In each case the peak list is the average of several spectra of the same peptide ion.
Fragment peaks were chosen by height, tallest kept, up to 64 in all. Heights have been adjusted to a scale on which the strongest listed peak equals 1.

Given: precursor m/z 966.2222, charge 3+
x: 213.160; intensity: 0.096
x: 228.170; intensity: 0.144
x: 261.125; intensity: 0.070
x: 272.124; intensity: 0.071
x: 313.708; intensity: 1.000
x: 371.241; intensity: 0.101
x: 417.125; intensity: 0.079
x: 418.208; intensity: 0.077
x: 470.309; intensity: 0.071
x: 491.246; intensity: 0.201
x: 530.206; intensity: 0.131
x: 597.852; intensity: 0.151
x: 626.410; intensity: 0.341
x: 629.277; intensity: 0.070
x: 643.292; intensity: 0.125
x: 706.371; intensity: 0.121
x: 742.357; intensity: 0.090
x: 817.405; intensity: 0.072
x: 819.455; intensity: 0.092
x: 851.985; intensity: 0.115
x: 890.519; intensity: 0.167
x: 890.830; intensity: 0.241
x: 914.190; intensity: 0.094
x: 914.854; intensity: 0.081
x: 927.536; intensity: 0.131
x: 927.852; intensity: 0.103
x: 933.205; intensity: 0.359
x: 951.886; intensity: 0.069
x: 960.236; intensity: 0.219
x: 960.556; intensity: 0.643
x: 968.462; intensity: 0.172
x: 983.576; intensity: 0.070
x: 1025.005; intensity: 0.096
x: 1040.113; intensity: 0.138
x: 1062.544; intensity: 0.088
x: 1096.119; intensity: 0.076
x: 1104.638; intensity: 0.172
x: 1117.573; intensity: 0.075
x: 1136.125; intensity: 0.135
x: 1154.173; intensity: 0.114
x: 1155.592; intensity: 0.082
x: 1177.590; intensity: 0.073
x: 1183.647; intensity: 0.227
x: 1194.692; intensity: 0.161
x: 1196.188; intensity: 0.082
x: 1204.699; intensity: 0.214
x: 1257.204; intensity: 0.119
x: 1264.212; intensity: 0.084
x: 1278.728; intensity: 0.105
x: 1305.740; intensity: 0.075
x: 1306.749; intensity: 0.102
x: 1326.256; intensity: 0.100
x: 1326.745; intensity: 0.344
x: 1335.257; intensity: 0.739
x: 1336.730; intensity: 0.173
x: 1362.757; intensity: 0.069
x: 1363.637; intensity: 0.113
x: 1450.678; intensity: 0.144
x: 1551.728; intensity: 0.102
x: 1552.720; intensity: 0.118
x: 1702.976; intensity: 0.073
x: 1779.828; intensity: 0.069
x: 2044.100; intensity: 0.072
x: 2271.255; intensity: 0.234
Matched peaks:
m/z 371.241: y3
m/z 626.410: y5
m/z 313.708: y5 2+
m/z 1194.692: y11
m/z 597.852: y11 2+
m/z 983.576: y18 2+
m/z 1040.113: y19 2+
m/z 1104.638: y20 2+
m/z 1154.173: y21 2+
m/z 1204.699: y22 2+
m/z 1306.749: y24 2+
m/z 1335.257: y25 2+
m/z 933.205: y26 3+
m/z 228.170: b2
m/z 1702.976: b16
m/z 851.985: b16 2+
m/z 2271.255: b22
m/z 1136.125: b22 2+
m/z 1096.119: y20-NH3 2+
m/z 1196.188: y22-NH3 2+
m/z 1326.256: y25-H2O 2+
m/z 1326.745: y25-NH3 2+
m/z 960.236: prec-H2O 3+
m/z 960.556: prec-NH3 3+
m/z 213.160: LV internal
Interpretation: VKGGFTVELNGIRAFLPGSLVDVRPVR
Estimated probability: 0.90
Mods: none
Molecular formula: C132H218N38O35
Matched intensity: 58%
Backbone bonds with an ion: 11 of 26
Protein: Small ribosomal subunit protein bS1 (rpsA, P0AG67)
Location: 116-142
Taxon: Escherichia coli
Order not shown by the fragments: G4-F5, N10-L16, P17-D22, V23-R24, P25-R27

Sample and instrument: Sample origin: Escherichia coli. Fragmentation = HCD.